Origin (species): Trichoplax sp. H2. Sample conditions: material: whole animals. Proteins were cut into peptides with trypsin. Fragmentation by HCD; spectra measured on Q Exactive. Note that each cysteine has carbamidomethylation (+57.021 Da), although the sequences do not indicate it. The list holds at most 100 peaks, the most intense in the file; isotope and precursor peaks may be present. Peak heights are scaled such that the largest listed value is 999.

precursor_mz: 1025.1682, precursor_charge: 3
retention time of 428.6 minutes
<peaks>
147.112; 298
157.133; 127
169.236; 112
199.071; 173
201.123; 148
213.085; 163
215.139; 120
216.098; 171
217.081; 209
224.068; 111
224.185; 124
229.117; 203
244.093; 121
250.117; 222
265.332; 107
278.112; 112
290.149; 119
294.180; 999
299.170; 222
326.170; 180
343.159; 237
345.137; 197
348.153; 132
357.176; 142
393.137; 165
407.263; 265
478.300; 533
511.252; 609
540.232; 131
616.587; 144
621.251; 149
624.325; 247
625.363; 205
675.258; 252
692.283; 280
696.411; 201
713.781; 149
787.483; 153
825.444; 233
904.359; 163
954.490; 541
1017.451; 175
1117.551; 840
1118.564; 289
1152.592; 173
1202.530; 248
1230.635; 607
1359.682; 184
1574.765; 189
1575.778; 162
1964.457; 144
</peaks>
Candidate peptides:
* LDNYDAPDIANIAITNELYEEAFAIFK | near certain, 99%
Molecular formula: C141H209N31O46; Monoisotopic mass: 3072.4968 Da; Share of listed intensity explained: 83%; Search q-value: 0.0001; Stretches of unproven order: L1-D2, Y4-D5, P7-D8, A10-N11, I12-I14, T15-N16
Fragment annotation: 147.11 y1+ | 294.18 y2+ | 407.26 y3+ | 478.30 y4+ | 625.36 y5+ | 696.41 y6+ | 825.44 y7+ | 954.49 y8+ | 1117.55 y9+ | 1230.64 y10+ | 1359.68 y11+ | 1574.77 y13+ | 229.12 b2+ | 343.16 b3+ | 621.25 b5+ | 692.28 b6+ | 904.36 b8+ | 1017.45 b9+ | 1202.53 b11+ | 675.26 b6-NH3+ | 201.12 a2+ | 213.09 PD internal | 215.14 IT internal | 216.10 TN internal | 244.09 NE internal | 250.12 NY-CO internal | 278.11 NY internal | 290.15 AFA internal | 299.17 IAN internal | 326.17 PDI internal | 345.14 TNE internal | 348.15 EAF internal | 357.18 NEL internal | 393.14 DNY internal | 511.25 PDIAN internal | 1118.56 y9+ isotope | 1575.78 y13+ isotope